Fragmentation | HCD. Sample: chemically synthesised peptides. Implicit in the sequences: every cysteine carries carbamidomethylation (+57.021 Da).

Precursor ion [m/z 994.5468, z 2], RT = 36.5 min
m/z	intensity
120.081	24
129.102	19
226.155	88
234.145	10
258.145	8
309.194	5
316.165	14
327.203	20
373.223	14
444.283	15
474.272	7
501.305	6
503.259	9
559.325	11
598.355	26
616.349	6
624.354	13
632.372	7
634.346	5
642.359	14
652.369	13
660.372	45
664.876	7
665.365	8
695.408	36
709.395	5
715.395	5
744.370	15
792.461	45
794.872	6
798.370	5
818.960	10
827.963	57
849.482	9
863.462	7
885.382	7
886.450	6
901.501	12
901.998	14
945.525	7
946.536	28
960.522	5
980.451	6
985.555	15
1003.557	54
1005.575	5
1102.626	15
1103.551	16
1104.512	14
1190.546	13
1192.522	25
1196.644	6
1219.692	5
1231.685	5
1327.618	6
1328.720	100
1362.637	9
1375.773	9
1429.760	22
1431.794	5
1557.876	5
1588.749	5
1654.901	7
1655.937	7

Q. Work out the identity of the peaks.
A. 234.145 y2 +SK, 444.283 y4 +PL, 501.305 y5 +G, 598.355 y6 +P, 695.408 y7 +P, 792.461 y8 +P, 849.482 y9 +G, 946.536 y10 +P, 1003.557 y11 +G, 1102.626 y12 +V, 1231.685 y13 +E, 616.349 y13(2+), 1328.720 y14 +P, 664.876 y14(2+), 1429.760 y15 +T, 715.395 y15(2+), 1557.876 y16 +K, 1654.901 y17 +P, 827.963 y17(2+), 901.501 y18(2+) +F, 559.325 b5, 660.372 b6 +T, 1196.644 b12, 129.102 y1-18, 818.960 y17-18(2+), 316.165 b3-18, 642.359 b6-18, 985.555 p-18(2+), 226.155 int. PK, 309.194 int. PKT-18, 327.203 int. PKT, 373.223 int. FPK, 474.272 int. FPKT, 652.369 int. PKTPEV, 120.081 Imm-F, 901.998 y18(2+) iso1

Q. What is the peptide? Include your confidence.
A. VSFPKTPEVGPGPPPGPLSK
Reliability: confident
Likely co-fragmented peptide: SLGVAAEGLPDQYADGEAAR, 2+, precursor 995.48. Ions: 258.145 b3, 503.259 y5, 980.451 y9, 1192.522 y11, 1362.637 y13